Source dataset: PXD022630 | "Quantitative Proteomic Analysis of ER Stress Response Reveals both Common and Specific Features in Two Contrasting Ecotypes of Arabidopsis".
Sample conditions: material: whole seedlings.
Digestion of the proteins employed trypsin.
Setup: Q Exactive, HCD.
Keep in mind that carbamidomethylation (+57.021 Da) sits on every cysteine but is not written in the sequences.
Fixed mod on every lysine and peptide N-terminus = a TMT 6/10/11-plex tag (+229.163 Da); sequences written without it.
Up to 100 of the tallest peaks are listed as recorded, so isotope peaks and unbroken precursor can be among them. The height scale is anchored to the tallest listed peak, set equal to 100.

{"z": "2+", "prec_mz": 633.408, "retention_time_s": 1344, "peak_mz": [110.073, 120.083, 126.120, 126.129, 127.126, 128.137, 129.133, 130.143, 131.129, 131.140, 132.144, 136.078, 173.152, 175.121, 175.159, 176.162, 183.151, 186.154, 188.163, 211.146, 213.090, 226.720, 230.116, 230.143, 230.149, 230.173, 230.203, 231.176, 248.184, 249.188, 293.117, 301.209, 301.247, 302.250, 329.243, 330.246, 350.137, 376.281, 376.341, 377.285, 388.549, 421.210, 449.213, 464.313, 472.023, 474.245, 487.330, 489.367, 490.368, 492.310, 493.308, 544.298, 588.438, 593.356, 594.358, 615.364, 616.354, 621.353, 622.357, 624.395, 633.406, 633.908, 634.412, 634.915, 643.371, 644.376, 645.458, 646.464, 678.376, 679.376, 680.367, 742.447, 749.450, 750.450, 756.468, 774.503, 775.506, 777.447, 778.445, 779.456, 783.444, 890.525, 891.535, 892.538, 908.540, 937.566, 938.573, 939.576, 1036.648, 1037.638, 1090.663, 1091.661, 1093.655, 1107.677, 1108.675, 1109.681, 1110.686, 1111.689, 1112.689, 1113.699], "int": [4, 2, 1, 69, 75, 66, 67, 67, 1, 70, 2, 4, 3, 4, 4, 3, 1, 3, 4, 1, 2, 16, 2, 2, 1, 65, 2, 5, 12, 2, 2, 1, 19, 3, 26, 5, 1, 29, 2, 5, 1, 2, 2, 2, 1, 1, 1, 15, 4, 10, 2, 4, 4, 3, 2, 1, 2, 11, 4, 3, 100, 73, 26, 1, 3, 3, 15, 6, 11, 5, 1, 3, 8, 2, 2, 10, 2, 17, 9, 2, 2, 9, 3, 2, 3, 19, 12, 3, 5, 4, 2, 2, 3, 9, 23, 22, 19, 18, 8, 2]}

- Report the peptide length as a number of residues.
  7 residues long.

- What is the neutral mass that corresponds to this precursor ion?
  Neutral mass: 1264.801 Da; formula: (m/z − 1.00728) × 2.

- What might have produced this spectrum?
  VYEGVIK
Certainty: confident

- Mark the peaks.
  633.406: precursor++
127.126: reporter
633.908: precursor++ iso1
131.140: reporter
126.129: reporter
129.133: reporter
130.143: reporter
128.137: reporter
230.173: cleaved tag
376.281: y1
634.412: precursor++ iso2
329.243: b1
937.566: y6
301.247: a1
777.447: b5
489.367: y2
645.458: y4
938.573: y6 iso1
621.353: b3
678.376: b4
774.503: y5
492.310: b2
890.525: b6
778.445: b5 iso1
749.450: a5
646.464: y4 iso1
330.246: b1 iso1
679.376: b4 iso1
377.285: y1 iso1
231.176: cleaved tag iso1
136.078: immonium Y
622.357: b3 iso1
588.438: y3
490.368: y2 iso1
891.535: b6 iso1
593.356: a3
302.250: a1 iso1
624.395: precursor-H2O++
939.576: y6 iso2
775.506: y5 iso1
464.313: a2
594.358: a3 iso1
892.538: b6 iso2
779.456: b5 iso2
293.117: int(YE)
132.144: reporter iso1
750.450: a5 iso1
449.213: int(YEGV)
493.308: b2 iso1
126.120: reporter
634.915: precursor++ iso3
350.137: int(YEG)

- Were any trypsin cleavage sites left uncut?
  It has none.

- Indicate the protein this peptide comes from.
  Elongation factor G-1, mitochondrial (MEFG1, Q9C641), residues 386 to 392 (other genes whose proteins hold it: 4).